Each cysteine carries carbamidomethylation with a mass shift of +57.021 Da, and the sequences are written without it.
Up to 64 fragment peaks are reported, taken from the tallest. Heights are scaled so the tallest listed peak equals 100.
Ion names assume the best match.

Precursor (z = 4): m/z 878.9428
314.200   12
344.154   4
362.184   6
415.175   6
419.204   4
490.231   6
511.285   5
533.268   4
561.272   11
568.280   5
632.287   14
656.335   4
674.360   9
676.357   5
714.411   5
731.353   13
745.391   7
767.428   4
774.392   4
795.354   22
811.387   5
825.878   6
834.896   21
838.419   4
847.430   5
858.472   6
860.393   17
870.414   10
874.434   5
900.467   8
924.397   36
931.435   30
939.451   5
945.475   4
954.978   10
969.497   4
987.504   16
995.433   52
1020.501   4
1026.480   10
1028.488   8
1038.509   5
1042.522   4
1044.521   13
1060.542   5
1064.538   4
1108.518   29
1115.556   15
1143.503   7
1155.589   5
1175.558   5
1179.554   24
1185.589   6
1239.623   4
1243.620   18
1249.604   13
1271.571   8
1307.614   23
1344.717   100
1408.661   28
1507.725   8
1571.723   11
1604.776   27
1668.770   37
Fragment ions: 995.433 y7; 1668.770 y14; 924.397 y6; 931.435 y7-CH4SO; 1108.518 y8; 1408.661 y12; 1604.776 y14-CH4SO; 1179.554 y9; 1307.614 y11; 795.354 y5; 834.896 y14²⁺; 1243.620 y11-CH4SO; 860.393 y6-CH4SO; 987.504 b10; 1115.556 y9-CH4SO; 632.287 y4; 1044.521 y8-CH4SO; 731.353 y5-CH4SO; 1571.723 y13; 561.272 PYTGAA internal; 870.414 y15²⁺; 1507.725 y13-CH4SO; 900.467 b9; 825.878 y14-H2O²⁺; 490.231 PYTGA internal; 714.411 b7; 1155.589 b12; 874.434 prec-H2O⁴⁺; 767.428 b8-H2O; 969.497 b10-H2O
Matches:
#1 TIVVAETADSPATLQYLAPYTGAALAEYFM(ox)YR (90%)
Modified residues: oxidation on M30 | Formula: C161H242N36O50S | Monoisotopic mass: 3511.7221 Da | Precursor error: +5.7 ppm | From protein: ATP synthase subunit alpha, chloroplastic (atpA, P56757) | Organism: Arabidopsis thaliana | Precursor neutral mass: 3511.742 Da | Order not fixed by the main ion series: T1-T7, A8-D9, P11-A12, T13-L17, G22-A23, F29-R32

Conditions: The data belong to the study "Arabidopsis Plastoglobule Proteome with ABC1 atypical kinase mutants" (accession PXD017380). Organism: Arabidopsis thaliana. Recorded for this sample: strain: Col-0; time: 2.5 weeks growth; medium: soil, 16 hour photoperiod. The protease used was trypsin. Instrument for these spectra: Q Exactive.